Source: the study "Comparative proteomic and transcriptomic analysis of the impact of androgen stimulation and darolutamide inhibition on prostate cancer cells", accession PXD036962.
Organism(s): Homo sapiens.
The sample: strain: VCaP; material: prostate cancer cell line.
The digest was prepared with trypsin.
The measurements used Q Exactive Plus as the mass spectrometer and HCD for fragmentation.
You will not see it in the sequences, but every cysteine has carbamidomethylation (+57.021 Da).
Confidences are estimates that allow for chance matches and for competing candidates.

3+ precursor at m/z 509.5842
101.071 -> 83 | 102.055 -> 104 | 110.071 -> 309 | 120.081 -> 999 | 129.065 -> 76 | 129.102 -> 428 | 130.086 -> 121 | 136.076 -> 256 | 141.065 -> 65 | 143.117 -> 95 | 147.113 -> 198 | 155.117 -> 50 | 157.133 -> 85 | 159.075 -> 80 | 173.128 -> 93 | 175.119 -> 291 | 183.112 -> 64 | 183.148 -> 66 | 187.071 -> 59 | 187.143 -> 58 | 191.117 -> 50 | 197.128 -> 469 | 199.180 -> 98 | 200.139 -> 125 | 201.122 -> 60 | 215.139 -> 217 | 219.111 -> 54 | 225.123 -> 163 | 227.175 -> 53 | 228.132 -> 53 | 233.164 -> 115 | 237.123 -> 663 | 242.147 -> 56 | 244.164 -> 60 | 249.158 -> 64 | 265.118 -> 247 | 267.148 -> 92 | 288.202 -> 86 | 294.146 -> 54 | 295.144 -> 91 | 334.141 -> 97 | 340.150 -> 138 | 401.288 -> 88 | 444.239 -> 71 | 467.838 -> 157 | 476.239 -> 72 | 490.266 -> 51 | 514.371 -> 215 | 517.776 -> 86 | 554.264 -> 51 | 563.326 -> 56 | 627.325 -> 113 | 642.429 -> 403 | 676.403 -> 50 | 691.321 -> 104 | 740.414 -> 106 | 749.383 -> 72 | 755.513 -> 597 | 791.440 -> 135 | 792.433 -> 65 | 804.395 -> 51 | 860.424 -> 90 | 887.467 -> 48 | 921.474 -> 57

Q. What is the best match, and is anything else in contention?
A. ELDAFFLHM[+15.9949]LM[+15.9949]K - near certain, 99%

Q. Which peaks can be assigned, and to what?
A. [(102.055, "a1"), (110.071, "Imm-H"), (120.081, "Imm-F"), (129.102, "y1-H2O"), (130.086, "y1-NH3"), (147.113, "y1"), (215.139, "a2"), (225.123, "b2-H2O"), (294.146, "y2"), (340.150, "b3-H2O"), (444.239, "y7-CH4SO++"), (476.239, "y7++"), (490.266, "y4-CH4SO"), (554.264, "y4"), (627.325, "y5-CH4SO"), (691.321, "y5")]

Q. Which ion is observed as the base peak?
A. m/z 120.081, ion Imm-F, the immonium ion of phenylalanine.

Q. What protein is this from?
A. Secretagogin (SCGN, O76038), residues 36 to 47.

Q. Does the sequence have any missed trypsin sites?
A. No site was missed.